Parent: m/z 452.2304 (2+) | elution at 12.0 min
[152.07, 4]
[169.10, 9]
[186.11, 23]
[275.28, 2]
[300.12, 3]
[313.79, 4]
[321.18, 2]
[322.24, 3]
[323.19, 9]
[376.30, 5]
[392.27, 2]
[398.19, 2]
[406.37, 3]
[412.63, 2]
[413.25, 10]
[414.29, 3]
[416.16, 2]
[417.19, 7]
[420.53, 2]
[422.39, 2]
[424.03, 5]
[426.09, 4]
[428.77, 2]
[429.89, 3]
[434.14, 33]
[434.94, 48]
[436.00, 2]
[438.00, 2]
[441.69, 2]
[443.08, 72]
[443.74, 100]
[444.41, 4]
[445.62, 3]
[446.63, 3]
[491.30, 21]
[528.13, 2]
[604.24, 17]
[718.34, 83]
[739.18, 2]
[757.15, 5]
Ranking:
1) GQNLDTGAK, probability 0.99
Mods: none; Theoretical neutral mass: 902.4458 Da; Intensity explained: 49%; Backbone bonds with an ion: 5 of 8; From protein: Fe-S cluster assembly protein SufB (SAMN02745229_02505, A0A1M5ZP73); Protein's organism: Butyrivibrio fibrisolvens; Observed mass: 902.446 Da; Order not shown by the fragments: G1-Q2, G7-K9
Fragment ions:
- y7, 718.34
- precursor-H2O++, 443.08
- b2, 186.11
- y5, 491.30
- y6, 604.24
- b4, 413.25
- b2-NH3, 169.10
- y4, 376.30
- b3, 300.12
- b4 isotope, 414.29
- b5, 528.13
- y3, 275.28

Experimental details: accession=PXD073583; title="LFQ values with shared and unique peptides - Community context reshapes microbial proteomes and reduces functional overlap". Cell pellets sonicated, proteins separated by SDS-PAGE with in-gel digestion, or S-Trap plus basic pH reversed-phase fractionation for pairwise pellets; supernatants enriched with StrataClean beads then gel. C18 nanoLC, CID data-dependent MS/MS on LTQ Orbitrap, Velos Pro or Elite. The sample: medium: YCFA medium. Protein digestion was performed with trypsin. Frag. method: CID. Fragment masses are of low resolution, good to about 0.5 m/z.